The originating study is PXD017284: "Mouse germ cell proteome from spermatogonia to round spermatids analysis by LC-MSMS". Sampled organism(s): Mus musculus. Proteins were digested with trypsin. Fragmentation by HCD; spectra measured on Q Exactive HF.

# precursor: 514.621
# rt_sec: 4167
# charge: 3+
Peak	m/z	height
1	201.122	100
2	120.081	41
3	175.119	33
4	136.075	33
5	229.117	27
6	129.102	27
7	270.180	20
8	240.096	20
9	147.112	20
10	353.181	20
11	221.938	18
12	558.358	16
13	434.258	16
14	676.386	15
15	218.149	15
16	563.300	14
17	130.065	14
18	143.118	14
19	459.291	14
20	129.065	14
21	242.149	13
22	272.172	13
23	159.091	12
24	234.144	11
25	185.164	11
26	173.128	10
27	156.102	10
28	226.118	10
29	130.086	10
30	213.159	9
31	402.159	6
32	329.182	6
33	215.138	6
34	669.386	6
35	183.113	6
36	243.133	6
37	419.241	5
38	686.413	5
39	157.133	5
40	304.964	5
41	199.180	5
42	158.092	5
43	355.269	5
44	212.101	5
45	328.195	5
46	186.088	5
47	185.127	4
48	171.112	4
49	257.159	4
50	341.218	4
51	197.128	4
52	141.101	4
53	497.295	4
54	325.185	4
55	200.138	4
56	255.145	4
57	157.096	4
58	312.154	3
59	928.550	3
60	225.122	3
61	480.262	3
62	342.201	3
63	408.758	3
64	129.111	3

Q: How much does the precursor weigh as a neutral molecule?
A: Evaluating 3 × (m/z − 1.00728) gives 1540.841 Da.

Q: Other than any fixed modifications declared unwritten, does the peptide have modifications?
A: No, there is none to report.

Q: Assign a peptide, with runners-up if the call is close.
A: DIISGQELQVLQAK
Confidence: 0.99

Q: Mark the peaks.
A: [(129.10, "y1-H2O"), (130.09, "y1-NH3"), (147.11, "y1"), (200.14, "y2-H2O"), (201.12, "a2"), (218.15, "y2"), (229.12, "b2"), (328.20, "y3-H2O"), (329.18, "y3-NH3"), (341.22, "internal LQV"), (342.20, "b3"), (402.16, "internal SGQE"), (459.29, "y4"), (558.36, "y5"), (669.39, "y6-NH3"), (686.41, "y6"), (928.55, "y8")]

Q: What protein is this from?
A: Valine--tRNA ligase, mitochondrial (Vars2, Q3U2A8), residues 672 to 685.

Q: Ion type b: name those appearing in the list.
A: b2 and b3.

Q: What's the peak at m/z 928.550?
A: The peak at m/z 928.550 comes from y8, that is, the last 8 residues (ELQVLQAK), charge 1+.

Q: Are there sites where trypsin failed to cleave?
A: No, none.